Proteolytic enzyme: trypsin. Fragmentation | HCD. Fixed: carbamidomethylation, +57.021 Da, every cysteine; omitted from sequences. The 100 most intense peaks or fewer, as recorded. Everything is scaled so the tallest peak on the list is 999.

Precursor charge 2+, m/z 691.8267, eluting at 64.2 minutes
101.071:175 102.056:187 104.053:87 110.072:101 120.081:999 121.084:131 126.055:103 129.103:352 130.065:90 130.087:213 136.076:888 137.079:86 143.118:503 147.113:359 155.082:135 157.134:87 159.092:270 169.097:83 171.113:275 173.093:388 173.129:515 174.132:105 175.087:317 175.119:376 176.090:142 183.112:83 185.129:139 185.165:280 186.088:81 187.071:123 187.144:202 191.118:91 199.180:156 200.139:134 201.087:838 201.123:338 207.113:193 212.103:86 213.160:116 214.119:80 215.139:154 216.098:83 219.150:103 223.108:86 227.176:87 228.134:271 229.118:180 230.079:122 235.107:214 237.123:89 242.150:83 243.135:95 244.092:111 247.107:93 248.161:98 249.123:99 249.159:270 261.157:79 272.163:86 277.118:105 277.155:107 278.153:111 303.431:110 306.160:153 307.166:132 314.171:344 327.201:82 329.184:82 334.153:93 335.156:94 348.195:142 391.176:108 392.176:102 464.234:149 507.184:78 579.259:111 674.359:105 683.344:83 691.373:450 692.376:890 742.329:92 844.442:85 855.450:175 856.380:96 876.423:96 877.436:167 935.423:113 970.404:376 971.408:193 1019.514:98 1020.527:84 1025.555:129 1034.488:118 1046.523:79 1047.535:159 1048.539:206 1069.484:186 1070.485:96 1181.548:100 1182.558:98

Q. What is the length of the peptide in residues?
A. It contains 11 residues.

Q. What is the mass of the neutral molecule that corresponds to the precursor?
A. Applying (m/z − 1.00728) × 2 yields 1381.639 Da.

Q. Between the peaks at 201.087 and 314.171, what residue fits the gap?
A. Taking the difference yields 113.084, in agreement with leucine or isoleucine (L/I), residue mass 113.084.

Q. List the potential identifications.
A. AELVNNYDWMK - 99%

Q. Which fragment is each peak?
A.
- 147.113: y1
- 278.153: y2
- 464.234: y3
- 579.259: y4
- 742.329: y5
- 856.380: y6
- 970.404: y7
- 1069.484: y8
- 201.087: b2
- 314.171: b3
- 129.103: y1-H2O
- 130.087: y1-NH3
- 173.093: a2
- 327.201: int. LVN
- 507.184: int. NNYD
- 102.056: imm E
- 104.053: imm M
- 136.076: imm Y
- 159.092: imm W
- 137.079: imm Y isotope
- 971.408: y7 isotope
- 1070.485: y8 isotope

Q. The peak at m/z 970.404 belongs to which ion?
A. Peak at m/z 970.404, assigned y7: the last 7 residues (NNYDWMK), charge 1+.

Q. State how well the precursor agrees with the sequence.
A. Taking 691.8241 as the calculated m/z, the error equals +3.8 ppm.